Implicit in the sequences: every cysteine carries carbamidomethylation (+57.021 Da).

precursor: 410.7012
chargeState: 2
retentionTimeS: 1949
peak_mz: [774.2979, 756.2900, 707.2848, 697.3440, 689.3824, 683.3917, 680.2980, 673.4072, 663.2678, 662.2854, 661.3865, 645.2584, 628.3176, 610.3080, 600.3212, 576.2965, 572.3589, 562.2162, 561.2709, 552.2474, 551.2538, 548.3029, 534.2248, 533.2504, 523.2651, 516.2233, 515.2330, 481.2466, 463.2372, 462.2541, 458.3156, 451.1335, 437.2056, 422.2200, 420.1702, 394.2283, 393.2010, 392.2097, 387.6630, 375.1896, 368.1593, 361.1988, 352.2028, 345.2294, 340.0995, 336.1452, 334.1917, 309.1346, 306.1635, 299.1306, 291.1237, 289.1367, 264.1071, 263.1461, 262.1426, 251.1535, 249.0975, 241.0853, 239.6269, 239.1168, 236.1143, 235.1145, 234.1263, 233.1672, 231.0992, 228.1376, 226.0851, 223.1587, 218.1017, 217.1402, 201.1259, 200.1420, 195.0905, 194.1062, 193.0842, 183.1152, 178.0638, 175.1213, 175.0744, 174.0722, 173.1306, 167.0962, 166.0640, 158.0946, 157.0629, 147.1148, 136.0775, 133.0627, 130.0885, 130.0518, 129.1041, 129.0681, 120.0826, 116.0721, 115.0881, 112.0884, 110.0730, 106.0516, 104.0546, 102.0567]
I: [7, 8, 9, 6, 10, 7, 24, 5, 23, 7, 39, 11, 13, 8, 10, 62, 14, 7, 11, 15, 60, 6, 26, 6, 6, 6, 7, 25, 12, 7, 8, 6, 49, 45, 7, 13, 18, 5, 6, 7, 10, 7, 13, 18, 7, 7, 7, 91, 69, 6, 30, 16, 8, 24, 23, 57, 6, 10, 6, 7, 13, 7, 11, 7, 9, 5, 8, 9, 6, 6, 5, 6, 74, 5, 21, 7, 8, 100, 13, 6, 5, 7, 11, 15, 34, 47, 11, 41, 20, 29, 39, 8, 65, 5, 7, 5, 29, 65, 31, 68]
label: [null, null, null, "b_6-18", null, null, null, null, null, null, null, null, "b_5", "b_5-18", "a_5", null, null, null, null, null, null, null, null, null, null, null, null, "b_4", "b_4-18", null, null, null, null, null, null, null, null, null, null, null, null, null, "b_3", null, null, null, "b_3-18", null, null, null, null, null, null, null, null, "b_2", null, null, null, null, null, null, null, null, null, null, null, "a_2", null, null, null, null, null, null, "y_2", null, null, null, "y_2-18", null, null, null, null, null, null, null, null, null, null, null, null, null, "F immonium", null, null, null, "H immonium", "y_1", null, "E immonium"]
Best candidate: LHTEFSS (confidence 95%)
Theoretical neutral mass: 819.3763 Da | Precursor error: +14.1 ppm | Matched intensity: 22% | Cleavages seen: 5 of 6
Likely co-fragmented peptide: GHNLEENMMR (3+, m/z 410.86): 175.1213 [y_1] | 195.0905 [b_2] | 306.1635 [y_2] | 309.1346 [b_3] | 422.2200 [b_4] | 437.2056 [y_3] | 551.2538 [y_4] | 680.2980 [y_5]

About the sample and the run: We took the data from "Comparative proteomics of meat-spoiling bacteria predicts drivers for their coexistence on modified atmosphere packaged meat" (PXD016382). Sample conditions: material: bacterial cells; medium: meat simulation medium; time: exponential growth phase. enzyme=trypsin. Acquisition: HCD on Q Exactive HF-X.